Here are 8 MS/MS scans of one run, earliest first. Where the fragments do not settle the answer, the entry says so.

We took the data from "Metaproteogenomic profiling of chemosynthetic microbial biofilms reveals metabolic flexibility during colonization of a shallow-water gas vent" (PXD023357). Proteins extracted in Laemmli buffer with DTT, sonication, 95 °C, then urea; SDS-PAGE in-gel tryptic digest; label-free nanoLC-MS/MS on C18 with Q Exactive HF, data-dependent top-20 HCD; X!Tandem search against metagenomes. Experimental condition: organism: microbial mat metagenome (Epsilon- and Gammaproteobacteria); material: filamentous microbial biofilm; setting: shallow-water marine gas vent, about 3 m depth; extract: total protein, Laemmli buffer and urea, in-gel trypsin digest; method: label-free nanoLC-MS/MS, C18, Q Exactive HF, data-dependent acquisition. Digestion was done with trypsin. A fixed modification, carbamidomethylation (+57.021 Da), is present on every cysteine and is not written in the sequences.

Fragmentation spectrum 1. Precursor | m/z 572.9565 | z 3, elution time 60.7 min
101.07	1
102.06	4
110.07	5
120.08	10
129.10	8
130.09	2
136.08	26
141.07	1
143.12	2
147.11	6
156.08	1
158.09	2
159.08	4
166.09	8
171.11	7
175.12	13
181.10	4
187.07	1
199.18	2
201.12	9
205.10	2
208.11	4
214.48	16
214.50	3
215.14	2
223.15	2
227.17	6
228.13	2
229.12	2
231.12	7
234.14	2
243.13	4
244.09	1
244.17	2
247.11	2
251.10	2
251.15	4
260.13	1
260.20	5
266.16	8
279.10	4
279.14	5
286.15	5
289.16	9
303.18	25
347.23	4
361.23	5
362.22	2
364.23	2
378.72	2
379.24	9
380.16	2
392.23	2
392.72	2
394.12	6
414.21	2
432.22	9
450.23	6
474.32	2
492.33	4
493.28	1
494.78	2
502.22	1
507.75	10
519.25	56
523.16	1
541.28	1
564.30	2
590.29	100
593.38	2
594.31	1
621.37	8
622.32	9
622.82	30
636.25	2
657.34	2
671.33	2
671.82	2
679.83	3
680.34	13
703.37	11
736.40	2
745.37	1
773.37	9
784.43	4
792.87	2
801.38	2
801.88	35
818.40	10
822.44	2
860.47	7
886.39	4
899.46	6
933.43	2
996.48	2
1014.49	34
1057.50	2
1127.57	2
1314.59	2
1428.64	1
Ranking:
  K(+14.02)HVLEYDDIASEQR (about even, 40%)
  something else (about even, 60%)
Measured neutral mass: 1715.848 Da
Peak identities:
m/z 590.29: y5
m/z 519.25: y4
m/z 1014.49: b8
m/z 136.08: immonium Y
m/z 303.18: y2
m/z 175.12: y1
m/z 703.37: y6
m/z 818.40: y7
m/z 507.75: b8^2+
m/z 432.22: y3
m/z 379.24: b3
m/z 201.12: internal DI-28
m/z 621.37: b5
m/z 450.23: b7^2+
m/z 394.12: internal YDD
m/z 899.46: b7
m/z 286.15: y2-17
m/z 110.07: immonium H
m/z 361.23: b3-18
m/z 279.10: internal YD
m/z 492.33: b4
m/z 243.13: internal LE
m/z 102.06: immonium E
m/z 159.08: internal AS
m/z 784.43: b6
m/z 1127.57: b9
m/z 158.09: y1-17
m/z 392.72: b6^2+
m/z 996.48: b8-18
m/z 933.43: y8
m/z 251.10: internal YD-28
m/z 362.22: b3-17
m/z 229.12: internal DI
m/z 215.14: internal LE-28
m/z 593.38: a5
m/z 474.32: b4-18
m/z 414.21: y3-18
m/z 141.07: internal AS-18
m/z 523.16: internal EYDD
m/z 101.07: immonium Q
m/z 260.13: y4^2+

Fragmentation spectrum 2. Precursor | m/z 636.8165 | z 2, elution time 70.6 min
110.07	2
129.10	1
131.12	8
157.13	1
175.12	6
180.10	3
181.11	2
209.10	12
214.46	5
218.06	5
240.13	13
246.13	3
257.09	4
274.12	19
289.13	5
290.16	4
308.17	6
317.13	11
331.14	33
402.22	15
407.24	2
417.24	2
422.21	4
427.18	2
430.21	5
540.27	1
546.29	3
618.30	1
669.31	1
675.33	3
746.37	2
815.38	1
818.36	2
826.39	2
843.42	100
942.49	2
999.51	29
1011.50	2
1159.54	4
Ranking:
  ICGVPAEQ(+0.98)IER (almost certain, 99%)
Elemental formula: C53H89N15O19S | Matched intensity: 76% | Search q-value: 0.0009 | Measured neutral mass: 1271.618 Da
Peak identities:
m/z 843.42: y7
m/z 331.14: b3
m/z 999.51: y9
m/z 274.12: b2
m/z 402.22: a4
m/z 317.13: internal CGV
m/z 175.12: y1
m/z 218.06: internal CG
m/z 430.21: b4
m/z 1159.54: y10
m/z 422.21: y7^2+
m/z 246.13: a2
m/z 546.29: y4
m/z 675.33: y5
m/z 826.39: y7-17
m/z 417.24: y3
m/z 942.49: y8
m/z 427.18: internal PAEQ(+0.98)
m/z 746.37: y6
m/z 540.27: internal PAEQ(+0.98)I
m/z 669.31: internal PAEQ(+0.98)IE

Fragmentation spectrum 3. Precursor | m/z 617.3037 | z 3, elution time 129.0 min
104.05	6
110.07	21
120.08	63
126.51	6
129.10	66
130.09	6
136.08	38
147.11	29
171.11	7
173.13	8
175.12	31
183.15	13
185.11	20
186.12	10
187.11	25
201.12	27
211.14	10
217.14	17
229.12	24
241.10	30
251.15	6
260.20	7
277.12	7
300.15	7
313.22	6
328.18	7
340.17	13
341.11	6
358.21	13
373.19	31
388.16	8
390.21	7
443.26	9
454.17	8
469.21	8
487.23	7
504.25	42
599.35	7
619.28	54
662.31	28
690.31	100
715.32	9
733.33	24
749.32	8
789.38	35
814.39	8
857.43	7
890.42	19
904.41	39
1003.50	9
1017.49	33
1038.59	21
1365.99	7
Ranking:
  MIQMQTVLDVADNSGAR as its M+1 isotope (almost certain, 99%)
Elemental formula: C75H129N23O27S2 | Matched intensity: 50% | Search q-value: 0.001 | Measured neutral mass: 1848.889 Da (M+1 peak)
Peak identities:
m/z 690.31: y7
m/z 619.28: y6
m/z 504.25: y5
m/z 904.41: y9
m/z 789.38: y8
m/z 1017.49: y10
m/z 175.12: y1
m/z 373.19: b3
m/z 201.12: internal TV
m/z 229.12: internal LD
m/z 733.33: b6
m/z 217.14: a2
m/z 715.32: b6-18
m/z 173.13: internal TV-28
m/z 814.39: b7-18
m/z 388.16: internal QMQ
m/z 171.11: internal VA
m/z 390.21: y4
m/z 328.18: internal VLD
m/z 487.23: y5-17
m/z 104.05: immonium M

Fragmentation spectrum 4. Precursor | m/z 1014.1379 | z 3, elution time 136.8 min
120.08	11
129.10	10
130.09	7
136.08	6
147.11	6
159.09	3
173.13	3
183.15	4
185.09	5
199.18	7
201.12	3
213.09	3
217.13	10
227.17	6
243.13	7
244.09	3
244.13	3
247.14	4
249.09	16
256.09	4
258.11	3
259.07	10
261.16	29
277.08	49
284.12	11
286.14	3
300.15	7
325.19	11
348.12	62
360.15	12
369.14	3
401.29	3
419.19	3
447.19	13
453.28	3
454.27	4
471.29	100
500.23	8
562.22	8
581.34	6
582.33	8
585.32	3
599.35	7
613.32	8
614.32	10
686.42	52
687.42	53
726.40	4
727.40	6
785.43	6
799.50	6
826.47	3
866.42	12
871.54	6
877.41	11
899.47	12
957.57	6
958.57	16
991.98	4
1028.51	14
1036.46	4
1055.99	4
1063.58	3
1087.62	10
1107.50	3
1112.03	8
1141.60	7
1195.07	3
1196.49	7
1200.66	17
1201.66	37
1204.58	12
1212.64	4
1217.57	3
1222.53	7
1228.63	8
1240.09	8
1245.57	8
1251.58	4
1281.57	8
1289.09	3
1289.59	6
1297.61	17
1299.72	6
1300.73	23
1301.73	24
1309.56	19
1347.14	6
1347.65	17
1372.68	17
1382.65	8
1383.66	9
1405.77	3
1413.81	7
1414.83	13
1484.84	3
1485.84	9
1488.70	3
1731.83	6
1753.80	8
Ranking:
  M(+15.99)EAVDAGQIEGGLPFDGSSIENWQPINK, carrying a sodium ion in place of a proton (+21.982 Da) at an undetermined site (highly likely, 90%)
Measured neutral mass: 3039.392 Da
Peak identities:
m/z 471.29: y4
m/z 348.12: b3
m/z 277.08: b2
m/z 261.16: y2
m/z 1309.56: b13
m/z 1297.61: y24^2+
m/z 1347.65: y25^2+ M+1
m/z 1372.68: y12
m/z 249.09: a2
m/z 1028.51: y8
m/z 447.19: b4
m/z 899.47: y7
m/z 360.15: internal PFD
m/z 866.42: y15^2+
m/z 1204.58: y22^2+
m/z 284.12: b3-64
m/z 325.19: internal PIN
m/z 120.08: immonium F
m/z 259.07: b2-18
m/z 129.10: y1-18
m/z 1240.09: y23^2+
m/z 1245.57: b13-64
m/z 562.22: b5
m/z 582.33: y5-17
m/z 1228.63: y10
m/z 1382.65: y26^2+
m/z 1112.03: y20^2+
m/z 1281.57: a13
m/z 599.35: y5
m/z 1196.49: b12
m/z 130.09: y1-17
m/z 243.13: internal IE
m/z 1141.60: y9
m/z 300.15: internal EAV
m/z 1731.83: y15
m/z 1289.59: y24-17^2+ M+1
m/z 1347.14: y25^2+
m/z 147.11: y1
m/z 785.43: y6
m/z 454.27: y4-17
m/z 159.09: immonium W
m/z 419.19: a4
m/z 244.13: y2-17
m/z 453.28: y4-18
m/z 244.09: internal EN
m/z 1289.09: y24-17^2+
m/z 173.13: internal SI-28
m/z 201.12: internal SI
m/z 286.14: internal AVD
m/z 213.09: b2-64

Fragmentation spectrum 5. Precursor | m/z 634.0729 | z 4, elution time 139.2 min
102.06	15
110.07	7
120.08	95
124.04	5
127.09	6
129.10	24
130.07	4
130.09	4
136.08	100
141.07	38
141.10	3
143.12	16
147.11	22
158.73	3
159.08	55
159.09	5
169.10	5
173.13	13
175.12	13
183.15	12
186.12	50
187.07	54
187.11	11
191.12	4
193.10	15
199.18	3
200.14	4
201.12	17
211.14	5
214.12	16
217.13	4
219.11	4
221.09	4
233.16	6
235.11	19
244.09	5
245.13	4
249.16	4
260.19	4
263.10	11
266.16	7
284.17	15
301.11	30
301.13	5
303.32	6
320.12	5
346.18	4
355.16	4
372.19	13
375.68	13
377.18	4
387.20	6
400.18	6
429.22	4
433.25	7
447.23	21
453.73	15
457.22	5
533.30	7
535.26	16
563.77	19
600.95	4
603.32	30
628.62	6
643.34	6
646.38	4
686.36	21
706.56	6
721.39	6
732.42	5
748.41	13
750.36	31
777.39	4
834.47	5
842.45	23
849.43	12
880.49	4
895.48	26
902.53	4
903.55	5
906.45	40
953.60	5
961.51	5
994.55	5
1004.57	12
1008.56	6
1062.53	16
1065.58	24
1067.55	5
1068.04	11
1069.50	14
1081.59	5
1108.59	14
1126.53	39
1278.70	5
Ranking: none found
Measured neutral mass: 2532.262 Da

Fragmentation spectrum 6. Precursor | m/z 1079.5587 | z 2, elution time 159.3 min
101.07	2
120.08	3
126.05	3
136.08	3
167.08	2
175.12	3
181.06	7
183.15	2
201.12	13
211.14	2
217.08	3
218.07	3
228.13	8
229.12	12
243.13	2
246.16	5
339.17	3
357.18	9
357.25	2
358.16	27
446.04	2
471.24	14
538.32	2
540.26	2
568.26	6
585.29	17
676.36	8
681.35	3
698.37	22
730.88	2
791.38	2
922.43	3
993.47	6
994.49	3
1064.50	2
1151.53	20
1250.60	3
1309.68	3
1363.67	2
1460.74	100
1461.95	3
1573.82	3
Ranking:
  DIT(+27.99)INLPLVSAAMDTVTEAR (highly likely, 85%)
  something else (less likely, 15%)
Elemental formula: C92H156N24O33S | Matched intensity: 88% | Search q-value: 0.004 | Measured neutral mass: 2157.103 Da
Peak identities:
m/z 1460.74: y14
m/z 358.16: b3
m/z 698.37: b6
m/z 1151.53: y11
m/z 585.29: b5
m/z 471.24: b4
m/z 201.12: a2
m/z 229.12: b2
m/z 357.18: internal T(+27.99)IN
m/z 676.36: y6
m/z 228.13: internal IN
m/z 568.26: b5-17
m/z 993.47: y9
m/z 246.16: y2
m/z 1250.60: y12
m/z 681.35: b6-17
m/z 217.08: internal DT
m/z 339.17: internal T(+27.99)IN-18
m/z 1573.82: y15
m/z 922.43: y8
m/z 175.12: y1
m/z 1064.50: y10
m/z 211.14: internal LP
m/z 1363.67: y13
m/z 791.38: y7
m/z 730.88: y14^2+
m/z 243.13: internal IT(+27.99)
m/z 183.15: internal LP-28

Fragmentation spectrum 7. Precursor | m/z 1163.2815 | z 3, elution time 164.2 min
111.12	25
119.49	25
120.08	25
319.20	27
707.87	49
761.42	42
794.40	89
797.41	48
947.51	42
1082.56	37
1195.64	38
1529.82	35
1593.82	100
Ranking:
  LPGRDELLGMLLNVWNAPVQNFTIGM(+15.99)SALATK as its M+2 isotope (about even, 50%)
  LPGRDELLGMLLNVWN(+0.98)APVQNFTIGM(+15.99)SALATK as its M+1 isotope (less likely, 5%)
  something else (about even, 45%)
Measured neutral mass: 3486.823 Da (M+2 peak)
Peak identities, assuming the first:
m/z 1593.82: y15
m/z 794.40: y8
m/z 797.41: y15^2+
m/z 761.42: b14^2+
m/z 1195.64: b11
m/z 1082.56: b10
m/z 1529.82: y15-64
m/z 319.20: y3
m/z 120.08: immonium F

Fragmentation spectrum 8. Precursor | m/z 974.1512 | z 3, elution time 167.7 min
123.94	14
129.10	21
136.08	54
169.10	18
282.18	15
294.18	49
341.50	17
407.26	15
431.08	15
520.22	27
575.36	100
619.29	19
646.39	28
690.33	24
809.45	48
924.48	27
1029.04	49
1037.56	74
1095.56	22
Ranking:
  AMM(+15.99)GLVAPVLTYTCDEILDYAPAIFK as its M+2 isotope (about even, 50%)
  AM(+15.99)MGLVAPVLTYTCDEILDYAPAIFK as its M+2 isotope (about even, 40%)
Measured neutral mass: 2919.432 Da (M+2 peak)
Peak identities, assuming the first:
m/z 575.36: y5
m/z 1037.56: y9
m/z 136.08: immonium Y
m/z 294.18: y2
m/z 809.45: y7
m/z 646.39: y6
m/z 924.48: y8
m/z 520.22: b5
m/z 690.33: b7
m/z 129.10: y1-18
m/z 619.29: b6
m/z 169.10: internal AP
m/z 407.26: y3
m/z 282.18: internal PAI